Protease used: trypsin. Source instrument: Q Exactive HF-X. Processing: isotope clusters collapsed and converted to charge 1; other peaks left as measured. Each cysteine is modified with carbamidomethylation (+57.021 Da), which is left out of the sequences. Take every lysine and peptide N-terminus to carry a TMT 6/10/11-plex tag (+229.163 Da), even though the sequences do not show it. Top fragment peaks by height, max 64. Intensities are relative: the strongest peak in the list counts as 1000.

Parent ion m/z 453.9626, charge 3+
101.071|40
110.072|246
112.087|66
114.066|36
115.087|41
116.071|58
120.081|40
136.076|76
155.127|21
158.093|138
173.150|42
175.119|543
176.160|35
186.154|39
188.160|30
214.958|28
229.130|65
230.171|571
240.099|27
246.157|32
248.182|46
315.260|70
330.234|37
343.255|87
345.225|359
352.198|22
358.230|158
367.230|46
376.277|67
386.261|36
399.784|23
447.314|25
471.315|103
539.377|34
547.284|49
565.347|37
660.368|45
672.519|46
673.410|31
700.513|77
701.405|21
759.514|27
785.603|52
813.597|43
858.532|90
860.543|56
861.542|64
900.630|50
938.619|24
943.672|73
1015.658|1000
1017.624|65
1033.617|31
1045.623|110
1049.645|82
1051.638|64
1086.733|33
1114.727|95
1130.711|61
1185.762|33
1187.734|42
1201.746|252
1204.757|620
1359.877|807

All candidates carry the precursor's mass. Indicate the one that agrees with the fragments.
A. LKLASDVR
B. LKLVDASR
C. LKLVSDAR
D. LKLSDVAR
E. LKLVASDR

LKLSDVAR, listed as D.

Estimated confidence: confident
Peak identities:
m/z 1015.658: b5
m/z 1359.877: precursor
m/z 230.171: tag ion
m/z 175.119: y1
m/z 345.225: y3
m/z 158.093: y1-NH3
m/z 1114.727: b6
m/z 343.255: b1
m/z 700.513: b2
m/z 315.260: a1
m/z 112.087: imm(R-NH3)
m/z 1017.624: y7
m/z 229.130: y2-NH3
m/z 785.603: a3
m/z 900.630: b4
m/z 547.284: y5
m/z 672.519: a2
m/z 660.368: y6
m/z 813.597: b3
m/z 1185.762: b7
m/z 1086.733: a6
m/z 246.157: y2
m/z 673.410: internal KLSD